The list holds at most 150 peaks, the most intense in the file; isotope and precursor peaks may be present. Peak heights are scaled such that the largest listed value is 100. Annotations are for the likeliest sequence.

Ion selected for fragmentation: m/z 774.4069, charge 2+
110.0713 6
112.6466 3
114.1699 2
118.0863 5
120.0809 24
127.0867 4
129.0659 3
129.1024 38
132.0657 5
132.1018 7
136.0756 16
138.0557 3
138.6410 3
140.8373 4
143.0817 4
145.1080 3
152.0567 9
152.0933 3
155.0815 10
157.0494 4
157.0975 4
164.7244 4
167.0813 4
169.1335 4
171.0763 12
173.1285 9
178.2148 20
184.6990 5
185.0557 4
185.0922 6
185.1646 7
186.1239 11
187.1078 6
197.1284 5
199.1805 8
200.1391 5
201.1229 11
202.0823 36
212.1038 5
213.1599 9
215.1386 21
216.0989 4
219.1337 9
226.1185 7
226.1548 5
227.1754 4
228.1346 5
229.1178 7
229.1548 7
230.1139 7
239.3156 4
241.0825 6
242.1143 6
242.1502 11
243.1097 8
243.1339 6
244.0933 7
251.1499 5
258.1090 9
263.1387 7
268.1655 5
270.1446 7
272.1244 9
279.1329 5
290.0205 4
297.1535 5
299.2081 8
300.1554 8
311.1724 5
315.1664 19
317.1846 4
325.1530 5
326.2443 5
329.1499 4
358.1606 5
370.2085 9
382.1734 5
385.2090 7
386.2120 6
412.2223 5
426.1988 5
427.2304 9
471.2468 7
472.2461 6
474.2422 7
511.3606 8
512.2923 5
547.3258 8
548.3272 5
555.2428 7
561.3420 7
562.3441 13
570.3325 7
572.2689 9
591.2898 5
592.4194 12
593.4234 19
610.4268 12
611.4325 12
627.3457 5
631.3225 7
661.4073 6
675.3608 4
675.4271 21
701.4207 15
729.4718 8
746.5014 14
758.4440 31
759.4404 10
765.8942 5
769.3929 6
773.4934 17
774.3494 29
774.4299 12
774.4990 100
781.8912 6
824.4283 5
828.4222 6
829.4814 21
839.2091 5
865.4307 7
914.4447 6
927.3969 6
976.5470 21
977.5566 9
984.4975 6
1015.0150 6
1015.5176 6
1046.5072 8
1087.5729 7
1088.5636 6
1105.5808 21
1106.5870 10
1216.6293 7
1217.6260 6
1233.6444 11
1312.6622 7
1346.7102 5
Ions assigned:
mz,ion
132.1018,y1+ +L
219.1337,y2+ +S
701.4207,y7+
758.4440,y8+ +G
829.4814,y9+ +A
976.5470,y10+ +F
1105.5808,y11+ +E
1233.6444,y12+ +Q
202.0823,b2+ +SN
315.1664,b3+ +L
572.2689,b5+ +QE
201.1229,y2-H2O+
1087.5729,y11-H2O+
1216.6293,y12-NH3+
185.0557,b2-NH3+
297.1535,b3-H2O+
426.1988,b4-NH3+
555.2428,b5-NH3+
1312.6622,b13-NH3+
765.8942,precursor-NH3++
226.1185,internal AGP
242.1143,internal GPS
299.2081,internal GKL
370.2085,internal PSGK
120.0809,Imm-F
759.4404,y8+ iso1
977.5566,y10+ iso1
1106.5870,y11+ iso1
1217.6260,y12-NH3+ iso1
Candidate: SNLQEFAGPSGKLSL, probability 0.99
Modifications: none
Calculated monoisotopic mass: 1546.7991 Da
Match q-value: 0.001
Protein match: Thiol S-methyltransferase TMT1A (TMT1A, Q9H8H3)
Organism: Homo sapiens

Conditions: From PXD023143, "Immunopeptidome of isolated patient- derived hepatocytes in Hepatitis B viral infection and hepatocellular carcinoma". Sampled organism(s): Homo sapiens. Experimental condition: extract: HLA-I bound peptides (immunoprecipitation). Enzyme: none (no digestion step). The instrument in this experiment was Orbitrap Fusion Lumos; ions were fragmented by HCD.